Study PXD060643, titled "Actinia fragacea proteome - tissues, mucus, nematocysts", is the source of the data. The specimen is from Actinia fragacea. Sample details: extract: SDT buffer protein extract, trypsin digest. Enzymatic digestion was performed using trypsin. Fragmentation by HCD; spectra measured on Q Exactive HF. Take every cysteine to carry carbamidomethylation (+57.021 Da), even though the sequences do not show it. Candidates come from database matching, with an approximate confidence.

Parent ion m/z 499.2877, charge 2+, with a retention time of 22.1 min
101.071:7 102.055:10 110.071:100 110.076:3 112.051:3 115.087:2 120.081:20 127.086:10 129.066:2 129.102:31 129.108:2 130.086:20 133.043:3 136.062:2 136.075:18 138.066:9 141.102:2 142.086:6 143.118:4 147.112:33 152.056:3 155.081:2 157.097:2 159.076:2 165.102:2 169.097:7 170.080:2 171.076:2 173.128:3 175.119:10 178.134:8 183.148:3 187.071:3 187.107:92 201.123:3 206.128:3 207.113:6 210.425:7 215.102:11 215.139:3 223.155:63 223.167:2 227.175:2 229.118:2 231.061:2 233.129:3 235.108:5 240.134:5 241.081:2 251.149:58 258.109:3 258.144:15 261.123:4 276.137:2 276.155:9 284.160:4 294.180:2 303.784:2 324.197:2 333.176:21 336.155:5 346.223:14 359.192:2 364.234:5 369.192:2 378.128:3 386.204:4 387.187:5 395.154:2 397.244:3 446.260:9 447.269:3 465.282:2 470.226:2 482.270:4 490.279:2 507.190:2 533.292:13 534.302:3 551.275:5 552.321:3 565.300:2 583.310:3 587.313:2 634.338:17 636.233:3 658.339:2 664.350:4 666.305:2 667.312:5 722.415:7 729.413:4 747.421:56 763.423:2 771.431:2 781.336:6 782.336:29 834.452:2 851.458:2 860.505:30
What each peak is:
ion	m/z
y1	147.112
y2	276.155
y3	333.176
y4	446.260
y5	533.292
y6	634.338
y7	747.421
y8	860.505
b2	251.149
b3	364.234
b4	465.282
b7	722.415
b8	851.458
y1-18	129.102
y1-17	130.086
y2-18	258.144
y7-18	729.413
b3-18	346.223
b4-18	447.269
b5-18	534.302
b6-18^2	324.197
a2	223.155
p-18^2	490.279
GE-28 internal	159.076
SL-28 internal	173.128
GE internal	187.071
SL internal	201.123
LT internal	215.139
LL internal	227.175
TSLG internal	359.192
SLGE internal	387.187
E immonium	102.055
H immonium	110.071
Match: HLLTSLGEK
Certainty: high
PTMs: none
Molecular formula: C44H76N12O14
Monoisotopic mass: 996.5604 Da
Precursor error: +0.5 ppm
Bonds covered: 8 of 8
Protein: Myosin-2 essential light chain-like (LOC116306084, A0A6P8IXX1)
Location: 110-118
Measured neutral mass: 996.561 Da